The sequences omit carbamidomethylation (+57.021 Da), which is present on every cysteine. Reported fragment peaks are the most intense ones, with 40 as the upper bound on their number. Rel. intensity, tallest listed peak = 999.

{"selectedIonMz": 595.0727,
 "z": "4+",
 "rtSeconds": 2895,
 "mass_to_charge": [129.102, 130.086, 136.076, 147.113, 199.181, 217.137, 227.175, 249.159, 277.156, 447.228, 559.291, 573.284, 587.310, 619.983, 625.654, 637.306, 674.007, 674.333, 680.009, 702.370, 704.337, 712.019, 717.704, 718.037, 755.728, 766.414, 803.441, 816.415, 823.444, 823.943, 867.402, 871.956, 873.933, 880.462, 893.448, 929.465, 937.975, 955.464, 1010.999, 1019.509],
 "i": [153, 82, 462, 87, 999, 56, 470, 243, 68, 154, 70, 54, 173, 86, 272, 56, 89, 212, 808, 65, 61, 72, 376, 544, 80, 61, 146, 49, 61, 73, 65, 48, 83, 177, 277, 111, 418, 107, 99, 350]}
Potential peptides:
  LLIYDNNKRPSGIPDRFSGSK (confidence 90%)
PTMs: none
Mass error: +2.8 ppm
Share of listed intensity explained: 84%
Backbone bonds with an ion: 9 of 20
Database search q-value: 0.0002
Species: Homo sapiens
Assignments: 147.113 is y1, 893.448 is y8, 447.228 is y8^2+, 702.370 is y13^2+, 766.414 is y14^2+, 823.444 is y15^2+, 880.462 is y16^2+, 587.310 is y16^3+, 937.975 is y17^2+, 625.654 is y17^3+, 1019.509 is y18^2+, 680.009 is y18^3+, 717.704 is y19^3+, 227.175 is b2, 129.102 is y1-18, 130.086 is y1-17, 871.956 is y16-17^2+, 929.465 is y17-17^2+, 1010.999 is y18-17^2+, 199.181 is a2, 249.159 is internal IY-28, 277.156 is internal IY, 136.076 is Imm-Y, 718.037 is y19^3+ isotope, 823.943 is y15^2+ isotope

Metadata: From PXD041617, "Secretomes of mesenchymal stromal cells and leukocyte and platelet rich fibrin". Organism of origin: Homo sapiens. Recorded for this sample: material: L-PRF conditioned medium; extract: conditioned medium, 3 kDa ultrafiltration. Proteolytic enzyme: trypsin. Setup: LTQ Orbitrap Elite, HCD.